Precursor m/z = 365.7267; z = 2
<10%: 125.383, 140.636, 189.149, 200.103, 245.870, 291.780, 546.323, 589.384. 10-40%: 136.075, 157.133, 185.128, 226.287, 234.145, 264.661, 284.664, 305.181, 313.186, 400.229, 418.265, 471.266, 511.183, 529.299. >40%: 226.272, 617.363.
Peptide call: LAQLASK [almost certain]
Modifications: none | Formula: C32H59N9O10 | Monoisotopic mass: 729.4385 Da | Bond coverage: 5 of 6 | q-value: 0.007 | From protein: Uncharacterized protein (CHLRE_09g416000v5, A0A2K3DFZ6) | Location: 155-161 | Organism: Chlamydomonas reinhardtii | Precursor neutral mass: 729.439 Da | Order not shown by the fragments: S6-K7
Ion assignments: y(2) at 234.145, y(3) at 305.181, y(4) at 418.265, y(5) at 546.323, y(6) at 617.363, b(2) at 185.128, b(3) at 313.186, y(5)-NH3 at 529.299, y(5)-H2O 2+ at 264.661, a(2) at 157.133, internal-AQ at 200.103

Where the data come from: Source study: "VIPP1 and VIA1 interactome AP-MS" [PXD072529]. The study's record names Synechocystis sp. PCC 6803 and Chlamydomonas reinhardtii. Experimental condition: extract: co-immunoprecipitation eluate, in-gel trypsin digest. Proteins were digested with trypsin. Ions fragmented via HCD.